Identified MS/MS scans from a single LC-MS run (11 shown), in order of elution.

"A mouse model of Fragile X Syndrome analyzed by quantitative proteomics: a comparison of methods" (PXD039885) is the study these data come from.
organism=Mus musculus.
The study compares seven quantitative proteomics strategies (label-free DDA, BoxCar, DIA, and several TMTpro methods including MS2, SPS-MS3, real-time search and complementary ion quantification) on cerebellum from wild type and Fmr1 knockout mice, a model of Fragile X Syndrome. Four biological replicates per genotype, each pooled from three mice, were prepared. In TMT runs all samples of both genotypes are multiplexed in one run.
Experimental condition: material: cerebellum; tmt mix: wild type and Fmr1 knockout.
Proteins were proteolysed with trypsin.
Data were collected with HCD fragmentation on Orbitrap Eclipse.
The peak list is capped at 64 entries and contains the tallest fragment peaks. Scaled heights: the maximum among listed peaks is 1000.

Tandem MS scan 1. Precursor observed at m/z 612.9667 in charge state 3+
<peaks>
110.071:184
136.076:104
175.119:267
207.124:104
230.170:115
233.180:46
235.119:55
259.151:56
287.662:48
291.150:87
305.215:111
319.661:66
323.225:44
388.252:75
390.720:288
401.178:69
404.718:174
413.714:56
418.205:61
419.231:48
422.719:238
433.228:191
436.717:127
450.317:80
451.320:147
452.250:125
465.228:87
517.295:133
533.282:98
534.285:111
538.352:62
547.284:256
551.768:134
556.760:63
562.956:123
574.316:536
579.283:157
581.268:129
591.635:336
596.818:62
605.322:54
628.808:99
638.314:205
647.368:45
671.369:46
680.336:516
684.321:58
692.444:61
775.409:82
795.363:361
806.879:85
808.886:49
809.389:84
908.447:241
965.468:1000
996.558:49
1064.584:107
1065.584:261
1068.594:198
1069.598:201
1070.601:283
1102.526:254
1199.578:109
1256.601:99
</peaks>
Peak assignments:
mz,ion
175.119,y1 +R
418.205,y3 +NE
581.268,y4 +Y
680.336,y5 +V
795.363,y6 +D
908.447,y7 +L
965.468,y8 +G
1102.526,y9 +H
551.768,y9^2
1199.578,y10 +P
1256.601,y11 +G
452.250,b1 +[TMTpro]-M[Oxidation]
638.314,b3 +EG
436.717,b5^2 +PH
465.228,b6^2 +G
579.283,b8^2 +LD
401.178,y3-NH3
684.321,y12-H2O^2
517.295,b2-CH4SO
574.316,b3-CH4SO
671.369,b4-CH4SO
591.635,p-CH4SO^3
207.124,int PH-CO
235.119,int PH
110.071,immonium H
136.076,immonium Y
305.215,tag ion
Ranking:
1. [TMTpro]-M[Oxidation]EGPHGLDVYNER (99%)
Intensity explained: 57%; Precursor neutral mass: 1835.878 Da; Stretches of unproven order: N11-E12

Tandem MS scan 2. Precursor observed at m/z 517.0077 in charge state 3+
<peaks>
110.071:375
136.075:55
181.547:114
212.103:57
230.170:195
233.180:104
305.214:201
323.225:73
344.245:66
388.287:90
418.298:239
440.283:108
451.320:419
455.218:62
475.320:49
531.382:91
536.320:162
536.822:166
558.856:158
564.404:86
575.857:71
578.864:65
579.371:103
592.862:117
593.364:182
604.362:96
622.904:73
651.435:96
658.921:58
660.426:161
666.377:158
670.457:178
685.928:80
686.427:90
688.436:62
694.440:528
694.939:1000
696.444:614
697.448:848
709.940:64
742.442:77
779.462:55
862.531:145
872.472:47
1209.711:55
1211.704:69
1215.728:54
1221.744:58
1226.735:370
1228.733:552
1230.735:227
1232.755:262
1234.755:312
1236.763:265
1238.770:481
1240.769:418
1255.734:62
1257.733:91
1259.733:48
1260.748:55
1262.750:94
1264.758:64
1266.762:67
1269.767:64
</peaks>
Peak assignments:
mz,ion
451.320,y1 +K[TMTpro]
564.404,y2 +L
651.435,y3 +S
862.531,y5 +PN
418.298,b1 +[TMTpro]-L
531.382,b2 +L
344.245,b3^2 +R
670.457,b3-NH3
305.214,tag ion
Ranking:
1. [TMTpro]-LLRPNSLK[TMTpro] (90%)
Intensity explained: 13%; Precursor neutral mass: 1548.001 Da; Stretches of unproven order: P4-N5

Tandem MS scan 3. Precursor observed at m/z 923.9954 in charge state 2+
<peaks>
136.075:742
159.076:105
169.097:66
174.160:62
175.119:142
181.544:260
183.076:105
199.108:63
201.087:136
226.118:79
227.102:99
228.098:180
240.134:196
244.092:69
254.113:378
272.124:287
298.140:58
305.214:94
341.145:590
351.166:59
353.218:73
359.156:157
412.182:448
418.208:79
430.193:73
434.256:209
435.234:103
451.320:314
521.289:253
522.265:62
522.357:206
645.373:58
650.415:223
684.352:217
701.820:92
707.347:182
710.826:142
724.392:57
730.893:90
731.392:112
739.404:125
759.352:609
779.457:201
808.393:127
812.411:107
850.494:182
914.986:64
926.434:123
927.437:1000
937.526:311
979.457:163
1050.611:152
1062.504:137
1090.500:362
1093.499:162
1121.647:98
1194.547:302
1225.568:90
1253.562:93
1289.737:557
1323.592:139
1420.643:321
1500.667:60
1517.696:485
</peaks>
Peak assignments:
mz,ion
451.320,y1 +K[TMTpro]
522.357,y2 +A
650.415,y3 +Q
779.457,y4 +E
850.494,y5 +A
937.526,y6 +S
1050.611,y7 +L
1121.647,y8 +A
1289.737,y10 +PA
645.373,y10^2
201.087,b2 +[Acetyl]-AS
272.124,b3 +A
359.156,b4 +S
430.193,b5 +A
183.076,b2-H2O
254.113,b3-H2O
341.145,b4-H2O
412.182,b5-H2O
914.986,p-H2O^2
240.134,int PAA
353.218,int PAAL
305.214,tag ion
Ranking:
1. [Acetyl]-ASASAQPAALSAEQAK[TMTpro] (99%)
Intensity explained: 38%; Precursor neutral mass: 1845.976 Da; Stretches of unproven order: A1-S2, P7-A8
Likely interfering peptide: [TMTpro]-ESYQDYYPPETNGNTGGASPYR, charge 3, m/z 924.09; its peaks: y1 175.119, y3 435.234, b2 521.289, y4 522.265, b3 684.352, y7 707.347, y8 808.393, b4 812.411, b5 927.437, y10 979.457, b6 1090.500, y11 1093.499, y12 1194.547, b7 1253.562, y13 1323.592, y14 1420.643, y15 1517.696

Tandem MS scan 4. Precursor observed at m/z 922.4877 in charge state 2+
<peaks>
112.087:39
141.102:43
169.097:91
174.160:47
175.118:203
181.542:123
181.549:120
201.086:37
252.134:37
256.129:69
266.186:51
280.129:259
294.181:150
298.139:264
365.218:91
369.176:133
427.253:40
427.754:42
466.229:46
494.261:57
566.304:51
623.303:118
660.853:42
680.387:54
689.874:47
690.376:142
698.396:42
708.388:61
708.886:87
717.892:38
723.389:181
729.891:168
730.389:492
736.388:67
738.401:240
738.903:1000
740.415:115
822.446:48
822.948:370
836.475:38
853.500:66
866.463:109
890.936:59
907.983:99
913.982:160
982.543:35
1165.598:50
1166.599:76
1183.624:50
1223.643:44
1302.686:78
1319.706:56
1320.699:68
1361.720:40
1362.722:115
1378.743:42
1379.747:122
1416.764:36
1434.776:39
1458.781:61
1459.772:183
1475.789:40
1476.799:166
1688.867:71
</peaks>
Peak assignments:
mz,ion
175.118,y1 +R
740.415,y7
853.500,y8 +L
982.543,y9 +E
1378.743,y13
689.874,y13^2
1475.789,y14 +P
738.401,y14^2
822.446,y16^2 +PA
201.086,b2 +[Acetyl]-AS
298.139,b3 +P
369.176,b4 +A
466.229,b5 +P
723.389,y7-NH3
836.475,y8-NH3
1165.598,y11-NH3
1361.720,y13-NH3
1458.781,y14-NH3
729.891,y14-NH3^2
280.129,b3-H2O
252.134,int PGP
256.129,int SPA
294.181,int PPV
365.218,int APPV
494.261,int PPVAE
566.304,int PGPASR
623.303,int PPVAEE
112.087,immonium R-NH3
Ranking:
1. [Acetyl]-ASPAPPVAEELPGPASRR (90%)
Intensity explained: 38%; Precursor neutral mass: 1842.961 Da; Stretches of unproven order: A1-S2, P6-E9, P12-R17

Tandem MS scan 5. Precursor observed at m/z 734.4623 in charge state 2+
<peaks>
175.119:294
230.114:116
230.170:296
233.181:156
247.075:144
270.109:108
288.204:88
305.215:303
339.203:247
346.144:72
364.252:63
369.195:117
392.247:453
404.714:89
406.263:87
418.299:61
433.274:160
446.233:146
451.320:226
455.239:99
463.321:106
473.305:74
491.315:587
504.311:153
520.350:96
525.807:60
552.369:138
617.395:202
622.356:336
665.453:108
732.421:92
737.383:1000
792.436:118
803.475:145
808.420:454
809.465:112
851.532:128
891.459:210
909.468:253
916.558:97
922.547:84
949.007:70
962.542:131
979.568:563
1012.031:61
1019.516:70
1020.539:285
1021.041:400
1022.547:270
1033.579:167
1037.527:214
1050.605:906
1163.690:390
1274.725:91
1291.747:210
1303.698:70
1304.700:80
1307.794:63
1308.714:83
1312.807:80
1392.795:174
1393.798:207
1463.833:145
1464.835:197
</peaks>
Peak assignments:
mz,ion
451.320,y1 +K[TMTpro]
552.369,y2 +T
665.453,y3 +L
851.532,y4 +W
433.274,b1 +[TMTpro]-Q
504.311,b2 +A
617.395,b3 +L
803.475,b4 +W
916.558,b5 +L
305.215,tag ion
Ranking:
1. [TMTpro]-QALWLTK[TMTpro] (90%)
Intensity explained: 13%; Precursor neutral mass: 1466.910 Da; Stretches of unproven order: none

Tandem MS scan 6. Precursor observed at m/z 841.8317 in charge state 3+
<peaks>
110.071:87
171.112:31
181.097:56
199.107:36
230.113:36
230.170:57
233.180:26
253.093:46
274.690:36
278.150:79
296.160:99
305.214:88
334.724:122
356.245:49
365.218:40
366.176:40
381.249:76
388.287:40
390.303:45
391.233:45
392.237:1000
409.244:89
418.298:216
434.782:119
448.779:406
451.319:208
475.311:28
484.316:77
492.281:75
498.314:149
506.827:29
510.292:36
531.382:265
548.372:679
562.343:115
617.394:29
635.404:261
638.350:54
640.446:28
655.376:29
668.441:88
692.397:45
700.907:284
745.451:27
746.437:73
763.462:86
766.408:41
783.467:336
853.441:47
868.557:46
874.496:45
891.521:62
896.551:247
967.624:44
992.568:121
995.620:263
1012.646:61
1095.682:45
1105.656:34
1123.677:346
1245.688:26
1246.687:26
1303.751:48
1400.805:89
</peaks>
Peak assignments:
mz,ion
451.319,y1 +K[TMTpro]
548.372,y2 +P
274.690,y2^2
635.404,y3 +S
763.462,y4 +Q
891.521,y5 +Q
992.568,y6 +T
1105.656,y7 +I
1303.751,y9 +PT
1400.805,y10 +P
700.907,y10^2
418.298,b1 +[TMTpro]-L
531.382,b2 +L
668.441,b3 +H
334.724,b3^2
783.467,b4 +D
392.237,b4^2
896.551,b5 +L
448.779,b5^2
995.620,b6 +V
498.314,b6^2
1123.677,b7 +Q
562.343,b7^2
617.394,y3-H2O
745.451,y4-H2O
746.437,y4-NH3
874.496,y5-NH3
692.397,y10-NH3^2
390.303,a1
640.446,a3
868.557,a5
967.624,a6
1095.682,a7
171.112,int PT-CO
181.097,int PT-H2O
199.107,int PT
230.113,int TQ
253.093,int HD
278.150,int PPT-H2O
296.160,int PPT
366.176,int LHD
409.244,int PPTI
510.292,int PPTIT
638.350,int PPTITQ
110.071,immonium H
305.214,tag ion
Ranking:
1. [TMTpro]-LLHDLVQPPTITQQSPK[TMTpro] (99%)
Intensity explained: 88%; Precursor neutral mass: 2522.473 Da; Stretches of unproven order: P9-T10

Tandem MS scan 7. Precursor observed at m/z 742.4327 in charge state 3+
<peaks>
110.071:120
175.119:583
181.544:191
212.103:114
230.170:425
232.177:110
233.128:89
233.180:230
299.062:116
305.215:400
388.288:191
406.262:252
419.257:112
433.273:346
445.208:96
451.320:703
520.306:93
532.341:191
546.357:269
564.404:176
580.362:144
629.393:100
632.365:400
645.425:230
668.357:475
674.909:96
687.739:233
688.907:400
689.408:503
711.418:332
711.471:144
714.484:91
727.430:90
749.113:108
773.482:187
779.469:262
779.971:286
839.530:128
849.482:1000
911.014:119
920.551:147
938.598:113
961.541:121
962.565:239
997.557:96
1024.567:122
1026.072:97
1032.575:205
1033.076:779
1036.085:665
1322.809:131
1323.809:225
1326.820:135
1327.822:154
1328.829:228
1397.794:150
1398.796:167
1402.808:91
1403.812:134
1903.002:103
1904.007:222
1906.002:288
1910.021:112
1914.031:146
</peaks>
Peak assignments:
mz,ion
175.119,y1 +R
849.482,y7
962.565,y8 +I
779.469,y10^2 +YK[TMTpro]
406.262,b1 +[TMTpro]-T
668.357,b3 +FD
632.365,b5^2 +YK[TMTpro]
688.907,b6^2 +I
911.014,b10-H2O^2
305.215,tag ion
689.408,b6^2 iso1
779.971,y10^2 iso1
Ranking:
1. [TMTpro]-TFDYK[TMTpro]IPYTTVLR (90%)
Intensity explained: 33%; Precursor neutral mass: 2224.276 Da; Stretches of unproven order: F2-D3, Y4-K5, P7-L12

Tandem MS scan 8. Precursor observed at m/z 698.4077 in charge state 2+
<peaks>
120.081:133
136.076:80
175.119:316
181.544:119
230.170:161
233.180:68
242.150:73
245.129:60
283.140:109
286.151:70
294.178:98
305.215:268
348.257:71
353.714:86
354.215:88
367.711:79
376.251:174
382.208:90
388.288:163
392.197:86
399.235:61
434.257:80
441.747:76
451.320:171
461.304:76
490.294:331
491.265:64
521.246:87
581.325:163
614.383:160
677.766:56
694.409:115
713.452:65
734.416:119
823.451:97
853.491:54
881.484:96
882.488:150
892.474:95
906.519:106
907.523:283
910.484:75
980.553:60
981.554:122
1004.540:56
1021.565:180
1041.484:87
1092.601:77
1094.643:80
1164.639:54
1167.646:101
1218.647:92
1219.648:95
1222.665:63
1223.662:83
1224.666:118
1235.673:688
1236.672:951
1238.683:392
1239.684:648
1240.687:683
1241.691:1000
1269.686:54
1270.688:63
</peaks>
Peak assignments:
mz,ion
175.119,y1 +R
906.519,y7
376.251,b1 +[TMTpro]-A
490.294,b2 +N
734.416,b4 +PF
881.484,b5 +F
980.553,b6 +V
286.151,y2-NH3
399.235,y3-NH3
348.257,a1
853.491,a5
120.081,immonium F
305.215,tag ion
Ranking:
1. [TMTpro]-ANPFFVLQR (90%)
Intensity explained: 17%; Precursor neutral mass: 1394.801 Da; Stretches of unproven order: P3-F4, L7-Q8

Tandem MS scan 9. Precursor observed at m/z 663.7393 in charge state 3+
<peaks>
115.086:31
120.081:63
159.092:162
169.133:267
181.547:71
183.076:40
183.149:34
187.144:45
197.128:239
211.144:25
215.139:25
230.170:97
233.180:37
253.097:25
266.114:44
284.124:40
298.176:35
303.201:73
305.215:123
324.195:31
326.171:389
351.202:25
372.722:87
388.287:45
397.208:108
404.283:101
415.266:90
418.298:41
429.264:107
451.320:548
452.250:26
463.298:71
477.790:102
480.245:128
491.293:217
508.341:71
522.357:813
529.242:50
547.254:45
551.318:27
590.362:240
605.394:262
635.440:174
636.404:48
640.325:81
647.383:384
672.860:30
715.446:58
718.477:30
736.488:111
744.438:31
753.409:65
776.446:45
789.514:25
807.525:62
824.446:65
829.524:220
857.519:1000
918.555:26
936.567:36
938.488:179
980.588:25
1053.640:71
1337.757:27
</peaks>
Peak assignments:
mz,ion
451.320,y1 +K[TMTpro]
522.357,y2 +A
635.440,y3 +L
736.488,y4 +T
807.525,y5 +A
936.567,y6 +E
491.293,b1 +[TMTpro]-W
590.362,b2 +V
647.383,b3 +G
744.438,b4 +P
857.519,b5 +L
1053.640,b7 +PV
718.477,y4-H2O
789.514,y5-H2O
918.555,y6-H2O
463.298,a1
829.524,a5
169.133,int PV-CO
183.149,int PL-CO
187.144,int TL-CO
197.128,int PV
211.144,int PL
215.139,int TL
326.171,int PVE
397.208,int PVEA
159.092,immonium W
305.215,tag ion
Ranking:
1. [TMTpro]-WVGPLPVEATLAK[TMTpro] (99%)
Intensity explained: 69%; Precursor neutral mass: 1988.196 Da; Stretches of unproven order: P6-V7

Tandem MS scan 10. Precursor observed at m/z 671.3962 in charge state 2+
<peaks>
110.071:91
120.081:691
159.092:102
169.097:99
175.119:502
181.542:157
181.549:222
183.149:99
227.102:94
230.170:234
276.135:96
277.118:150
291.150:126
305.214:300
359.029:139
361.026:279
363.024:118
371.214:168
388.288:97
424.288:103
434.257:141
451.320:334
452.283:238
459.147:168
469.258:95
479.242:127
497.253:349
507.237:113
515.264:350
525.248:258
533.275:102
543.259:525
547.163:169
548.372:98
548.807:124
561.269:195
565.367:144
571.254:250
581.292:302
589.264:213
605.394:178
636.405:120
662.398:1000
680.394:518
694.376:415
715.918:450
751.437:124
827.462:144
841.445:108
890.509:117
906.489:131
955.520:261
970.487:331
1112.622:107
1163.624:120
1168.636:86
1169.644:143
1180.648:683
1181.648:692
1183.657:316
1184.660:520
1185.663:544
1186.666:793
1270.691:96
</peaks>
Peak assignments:
mz,ion
175.119,y1 +R
662.398,y5
890.509,y7 +LD
452.283,b1 +[TMTpro]-F
565.367,b2 +L
680.394,b3 +D
827.462,b4 +F
955.520,b5 +Q
424.288,a1
120.081,immonium F
305.214,tag ion
Ranking:
1. [TMTpro]-FLDFQVLR (99%)
Intensity explained: 25%; Precursor neutral mass: 1340.778 Da; Stretches of unproven order: V6-L7

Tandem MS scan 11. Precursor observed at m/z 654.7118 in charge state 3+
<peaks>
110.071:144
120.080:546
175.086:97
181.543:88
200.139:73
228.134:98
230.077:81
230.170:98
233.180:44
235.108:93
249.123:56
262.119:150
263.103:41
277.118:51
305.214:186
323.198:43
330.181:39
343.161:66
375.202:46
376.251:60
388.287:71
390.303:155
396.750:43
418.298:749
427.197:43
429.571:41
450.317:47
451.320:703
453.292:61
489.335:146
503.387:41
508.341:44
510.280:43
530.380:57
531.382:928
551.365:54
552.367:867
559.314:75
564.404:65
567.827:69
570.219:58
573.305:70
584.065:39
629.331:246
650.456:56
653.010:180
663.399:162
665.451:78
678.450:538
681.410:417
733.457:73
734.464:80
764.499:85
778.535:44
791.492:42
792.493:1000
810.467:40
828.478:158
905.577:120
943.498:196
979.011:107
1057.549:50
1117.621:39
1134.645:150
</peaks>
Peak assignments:
mz,ion
451.320,y1 +K[TMTpro]
552.367,y2 +T
681.410,y3 +E
828.478,y4 +F
943.498,y5 +D
1057.549,y6 +N
418.298,b1 +[TMTpro]-I
531.382,b2 +I
678.450,b3 +F
792.493,b4 +N
905.577,b5 +L
1134.645,b7 +ND
663.399,y3-H2O
810.467,y4-H2O
1117.621,b7-NH3
390.303,a1
503.387,a2
650.456,a3
764.499,a4
200.139,int NL-CO
228.134,int NL
230.077,int ND
235.108,int DF-CO
249.123,int FE-CO
262.119,int FN
263.103,int DF
277.118,int FE
343.161,int LND
375.202,int IFN
120.080,immonium F
305.214,tag ion
Ranking:
1. [TMTpro]-IIFNLNDFETK[TMTpro] (99%)
Intensity explained: 76%; Precursor neutral mass: 1961.114 Da; Stretches of unproven order: none